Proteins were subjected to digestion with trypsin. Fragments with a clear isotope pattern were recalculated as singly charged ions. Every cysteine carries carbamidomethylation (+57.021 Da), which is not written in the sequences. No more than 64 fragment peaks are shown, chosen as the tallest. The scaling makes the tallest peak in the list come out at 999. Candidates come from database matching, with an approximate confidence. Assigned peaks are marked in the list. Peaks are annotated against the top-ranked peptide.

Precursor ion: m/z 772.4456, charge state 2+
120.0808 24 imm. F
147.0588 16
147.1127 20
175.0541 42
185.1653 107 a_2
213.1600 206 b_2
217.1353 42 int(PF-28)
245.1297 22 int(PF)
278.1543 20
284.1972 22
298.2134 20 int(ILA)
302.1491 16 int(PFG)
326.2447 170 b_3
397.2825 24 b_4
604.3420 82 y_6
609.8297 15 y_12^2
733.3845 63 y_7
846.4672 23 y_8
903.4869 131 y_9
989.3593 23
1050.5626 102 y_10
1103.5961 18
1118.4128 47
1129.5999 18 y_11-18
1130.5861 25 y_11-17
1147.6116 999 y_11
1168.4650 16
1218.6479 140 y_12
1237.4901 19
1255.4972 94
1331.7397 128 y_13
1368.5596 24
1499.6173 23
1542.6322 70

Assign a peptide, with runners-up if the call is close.
VILAPFGLEGTLTGR
Posterior probability: 0.99

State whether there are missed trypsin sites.
None present.

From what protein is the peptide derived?
Mediator of RNA polymerase II transcription subunit 13 (LOC118267287, A0A9R0F3S3, Spodoptera frugiperda), residues 234 to 248; it is shared, with other genes numbering 2.

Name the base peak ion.
At m/z 1147.6116: y_11, corresponding to the last 11 residues (PFGLEGTLTGR), charge 1+.

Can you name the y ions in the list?
y6, y7, y8, y9, y10, y11, y12 and y13.